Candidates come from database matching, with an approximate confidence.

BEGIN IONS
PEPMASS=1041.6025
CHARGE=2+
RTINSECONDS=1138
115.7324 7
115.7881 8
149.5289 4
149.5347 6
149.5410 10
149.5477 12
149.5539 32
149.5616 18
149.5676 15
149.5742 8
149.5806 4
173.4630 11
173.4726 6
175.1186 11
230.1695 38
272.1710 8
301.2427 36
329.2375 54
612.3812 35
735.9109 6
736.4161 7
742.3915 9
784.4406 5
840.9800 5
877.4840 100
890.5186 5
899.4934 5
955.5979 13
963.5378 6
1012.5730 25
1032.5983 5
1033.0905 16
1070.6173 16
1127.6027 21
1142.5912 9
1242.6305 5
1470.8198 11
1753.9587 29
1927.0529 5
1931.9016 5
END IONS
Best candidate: [TMT6plex]-VPGK[TMT6plex]DDITGEPLVQR
Conf.: very high
Alternative assignments: none
Mods: a TMT 6/10/11-plex tag on the N-terminus and a TMT 6/10/11-plex tag on K4
Precursor error: +0.9 ppm
Bonds covered: 10 of 14
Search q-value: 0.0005
Species: Chaetomium thermophilum
Precursor neutral mass: 2081.190 Da
Residues the ladder does not order: P2-K4, T8-E10
Matched peaks: y14(2+) = 877.4840, b1 = 329.2375, cleaved tag = 230.1695, a1 = 301.2427, y5 = 612.3812, y14 = 1753.9587, y9 = 1012.5730, y10 = 1127.6027, precursor-NH3(2+) = 1033.0905, b6 = 1070.6173, b5 = 955.5979, b10 = 1470.8198, y1 = 175.1186, int. PGK[TMT6plex]DD = 742.3915, b10(2+)+i = 736.4161, b10(2+) = 735.9109, b12(2+) = 840.9800, b13(2+) = 890.5186, precursor-H2O(2+) = 1032.5983, b11(2+) = 784.4406, y11 = 1242.6305, y8 = 899.4934

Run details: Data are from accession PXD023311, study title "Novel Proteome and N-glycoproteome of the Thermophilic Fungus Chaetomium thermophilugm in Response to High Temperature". Sample origin: Thermochaetoides thermophila. Sample details: strain: CGMCC 3.17990; material: mycelium; medium: CCM medium; time: 3 days growth; temperature: 30, 50 and 55 °C mixed in one TMT set; fraction: 2. Enzyme: trypsin. MS/MS on Q Exactive Plus, fragmentation by HCD.